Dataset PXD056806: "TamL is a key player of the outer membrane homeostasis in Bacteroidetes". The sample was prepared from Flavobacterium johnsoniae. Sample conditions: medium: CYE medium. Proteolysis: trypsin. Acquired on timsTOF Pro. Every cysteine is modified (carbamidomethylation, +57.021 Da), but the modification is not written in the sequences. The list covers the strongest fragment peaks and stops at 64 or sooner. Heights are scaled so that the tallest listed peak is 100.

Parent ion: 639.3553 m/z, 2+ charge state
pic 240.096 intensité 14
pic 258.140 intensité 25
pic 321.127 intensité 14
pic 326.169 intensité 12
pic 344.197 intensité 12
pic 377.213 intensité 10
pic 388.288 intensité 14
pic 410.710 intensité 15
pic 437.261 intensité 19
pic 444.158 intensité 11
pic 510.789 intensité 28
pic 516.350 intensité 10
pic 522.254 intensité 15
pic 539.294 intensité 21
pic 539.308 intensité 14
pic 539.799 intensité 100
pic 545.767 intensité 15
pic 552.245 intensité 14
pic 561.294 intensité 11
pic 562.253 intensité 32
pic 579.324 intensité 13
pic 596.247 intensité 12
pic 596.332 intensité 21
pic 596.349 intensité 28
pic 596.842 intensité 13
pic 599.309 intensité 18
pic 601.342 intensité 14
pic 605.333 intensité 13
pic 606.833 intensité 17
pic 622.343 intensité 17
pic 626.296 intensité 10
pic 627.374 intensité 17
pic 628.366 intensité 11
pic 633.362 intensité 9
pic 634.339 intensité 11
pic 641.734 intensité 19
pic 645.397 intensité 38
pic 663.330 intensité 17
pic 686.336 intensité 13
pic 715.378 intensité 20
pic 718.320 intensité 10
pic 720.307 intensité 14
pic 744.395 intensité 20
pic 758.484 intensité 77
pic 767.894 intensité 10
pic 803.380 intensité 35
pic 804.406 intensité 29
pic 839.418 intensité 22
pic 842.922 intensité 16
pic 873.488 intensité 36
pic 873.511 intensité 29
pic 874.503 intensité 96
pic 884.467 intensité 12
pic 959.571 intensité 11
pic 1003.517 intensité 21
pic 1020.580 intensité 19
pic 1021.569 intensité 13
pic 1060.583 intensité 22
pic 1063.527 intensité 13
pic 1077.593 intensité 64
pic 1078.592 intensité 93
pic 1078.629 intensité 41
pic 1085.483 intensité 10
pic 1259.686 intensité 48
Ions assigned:
- y3, 388.288
- y4, 516.350
- y5, 645.397
- y6, 758.484
- y7, 873.511
- y7^2, 437.261
- y8, 1020.580
- y8^2, 510.789
- y9, 1077.593
- y9^2, 539.294
- b3, 258.140
- b9, 1003.517
- y5-H2O, 627.374
- y5-NH3, 628.366
- y9-NH3, 1060.583
Putative IDs:
#1 SLGFDLEQLKK 0.99
Modified residues: none | Chemical formula: C58H96N14O18 | Theoretical neutral mass: 1276.7027 Da | Precursor error: -5.2 ppm | Matched intensity: 28% | Cleavages seen: 8 of 10 | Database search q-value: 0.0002 | Measured neutral mass: 1276.696 Da | Residues whose order the peaks leave open: S1-L2